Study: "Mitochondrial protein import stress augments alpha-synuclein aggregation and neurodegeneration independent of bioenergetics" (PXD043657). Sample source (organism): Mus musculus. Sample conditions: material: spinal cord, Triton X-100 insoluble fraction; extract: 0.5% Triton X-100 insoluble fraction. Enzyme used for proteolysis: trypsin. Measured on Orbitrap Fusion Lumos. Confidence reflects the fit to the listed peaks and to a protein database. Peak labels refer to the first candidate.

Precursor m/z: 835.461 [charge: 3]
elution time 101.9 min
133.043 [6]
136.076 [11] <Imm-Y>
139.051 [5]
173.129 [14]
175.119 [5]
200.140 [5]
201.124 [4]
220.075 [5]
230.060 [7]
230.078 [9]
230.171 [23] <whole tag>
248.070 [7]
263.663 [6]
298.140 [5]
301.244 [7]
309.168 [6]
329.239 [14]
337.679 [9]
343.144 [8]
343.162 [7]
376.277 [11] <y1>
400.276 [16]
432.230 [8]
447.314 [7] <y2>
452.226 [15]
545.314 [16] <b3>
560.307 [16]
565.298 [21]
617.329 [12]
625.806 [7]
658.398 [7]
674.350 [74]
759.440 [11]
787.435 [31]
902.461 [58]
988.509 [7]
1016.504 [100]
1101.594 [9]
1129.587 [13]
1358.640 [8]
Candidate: (+229.16)-DVTPPQTAGYIEVTDLQAK(+229.16)
Estimated confidence: tentative, 60%
Next best: something unlisted [tentative, 40%]
Observed mass: 2503.361 Da